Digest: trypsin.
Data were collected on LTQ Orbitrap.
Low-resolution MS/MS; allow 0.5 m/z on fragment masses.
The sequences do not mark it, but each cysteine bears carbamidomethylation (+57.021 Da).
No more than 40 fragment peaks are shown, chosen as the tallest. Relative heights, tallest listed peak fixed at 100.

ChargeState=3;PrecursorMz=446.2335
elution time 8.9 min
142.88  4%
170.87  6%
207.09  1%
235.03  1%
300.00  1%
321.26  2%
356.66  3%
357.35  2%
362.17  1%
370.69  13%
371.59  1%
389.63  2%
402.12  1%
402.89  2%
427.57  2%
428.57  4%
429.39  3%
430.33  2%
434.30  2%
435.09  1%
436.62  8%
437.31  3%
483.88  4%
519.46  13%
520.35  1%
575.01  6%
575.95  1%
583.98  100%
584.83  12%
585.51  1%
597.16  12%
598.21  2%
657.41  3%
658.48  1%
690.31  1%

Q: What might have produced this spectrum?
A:
* GIEANRVYTEGK: 99%

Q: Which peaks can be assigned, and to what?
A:
a2	142.88
b2	170.87
b7^2+	370.69
y10^3+	389.63
y4	434.30
y8^2+	483.88
y9^2+	519.46
y10^2+	583.98
y5	597.16
y5 M+1	598.21

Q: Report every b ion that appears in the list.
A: b2 and b7.

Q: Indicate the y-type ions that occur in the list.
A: y4, y5, y8, y9 and y10.